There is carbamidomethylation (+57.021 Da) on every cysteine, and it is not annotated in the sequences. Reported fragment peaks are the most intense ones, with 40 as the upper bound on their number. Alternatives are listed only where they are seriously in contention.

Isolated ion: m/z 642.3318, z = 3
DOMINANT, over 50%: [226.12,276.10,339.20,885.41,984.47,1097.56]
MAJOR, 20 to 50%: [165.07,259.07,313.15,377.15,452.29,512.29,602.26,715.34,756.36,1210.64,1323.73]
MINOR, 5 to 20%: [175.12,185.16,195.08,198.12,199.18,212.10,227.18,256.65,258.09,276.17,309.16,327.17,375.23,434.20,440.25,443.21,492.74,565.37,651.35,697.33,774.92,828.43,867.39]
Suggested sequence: M[Oxidation]QTPQILIVEDEHVTR
Assignment confidence: 99%
Other candidates: none found
Modified residues: oxidation on M1; Calculated monoisotopic mass: 1923.9724 Da; Protein's organism: Aliivibrio salmonicida; Measured neutral mass: 1923.974 Da
Marked peaks:
mz,ion
984.47,y8
226.12,int. PQ
885.41,y7
1097.56,y9
276.10,b2
339.20,int. PQI
259.07,b2-NH3
377.15,b3
1210.64,y10
756.36,y6
512.29,y4
452.29,int. PQIL
715.34,b6
602.26,b5
313.15,b3-CH4SO
1323.73,y11
492.74,y8²⁺
175.12,y1
276.17,y2
375.23,y3
212.10,b2-CH4SO
227.18,int. IL
199.18,int. IL-CO
258.09,b2-H2O
198.12,int. PQ-CO
774.92,y13²⁺
867.39,y7-H2O
443.21,y7²⁺
828.43,b7
697.33,b6-H2O
434.20,y7-H2O²⁺
651.35,b6-CH4SO
309.16,int. QTP-H2O
565.37,int. PQILI
440.25,int. TPQI
327.17,int. QTP
256.65,y4²⁺

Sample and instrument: The sample is from Aliivibrio salmonicida LFI1238. The study tests whether the fish pathogen Aliivibrio salmonicida LFI1238 can degrade and use chitin despite gene decay in its chitinolytic pathway. Proteomics was done on cultures grown on beta-chitin as the sole carbon source, split into supernatant, cell pellet and substrate-bound fractions, to detect the chitinase and lytic polysaccharide monooxygenases. Recorded for this sample: strain: LFI1238; medium: minimal medium with 1% beta-chitin as sole carbon source; time: mid-exponential phase. Proteolysis: trypsin. Recorded with HCD fragmentation (instrument: Q Exactive).